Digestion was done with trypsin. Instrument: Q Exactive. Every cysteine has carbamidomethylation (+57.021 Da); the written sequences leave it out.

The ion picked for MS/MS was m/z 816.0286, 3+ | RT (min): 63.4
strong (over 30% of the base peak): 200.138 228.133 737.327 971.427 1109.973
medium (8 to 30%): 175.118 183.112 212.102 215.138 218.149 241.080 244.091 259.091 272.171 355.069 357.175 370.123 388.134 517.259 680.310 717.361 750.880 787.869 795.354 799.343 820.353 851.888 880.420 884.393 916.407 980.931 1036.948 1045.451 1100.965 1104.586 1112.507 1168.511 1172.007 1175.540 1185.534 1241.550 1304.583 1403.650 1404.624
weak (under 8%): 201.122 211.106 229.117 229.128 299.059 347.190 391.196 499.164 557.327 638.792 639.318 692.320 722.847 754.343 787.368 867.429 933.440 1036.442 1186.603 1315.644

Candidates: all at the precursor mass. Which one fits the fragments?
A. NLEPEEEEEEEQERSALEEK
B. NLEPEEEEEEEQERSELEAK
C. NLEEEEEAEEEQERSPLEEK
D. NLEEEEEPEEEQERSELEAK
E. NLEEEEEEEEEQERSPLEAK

Result: E, NLEEEEEEEEEQERSPLEAK.

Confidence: confident
Ion assignments:
y2+: 218.149
y3+: 347.190
y5+: 557.327
y10+: 1186.603
y11+: 1315.644
y12++: 722.847
y13++: 787.368
y14++: 851.888
y15++: 916.407
y16++: 980.931
y17++: 1045.451
y18++: 1109.973
b2+: 228.133
b3+: 357.175
y2-NH3+: 201.122
y17-H2O++: 1036.442
y17-NH3++: 1036.948
y18-H2O++: 1100.965
b2-NH3+: 211.106
a2+: 200.138
internal EE-H2O: 241.080
internal EE: 259.091
internal EEE-H2O: 370.123
internal EEE: 388.134
y13++ isotope: 787.869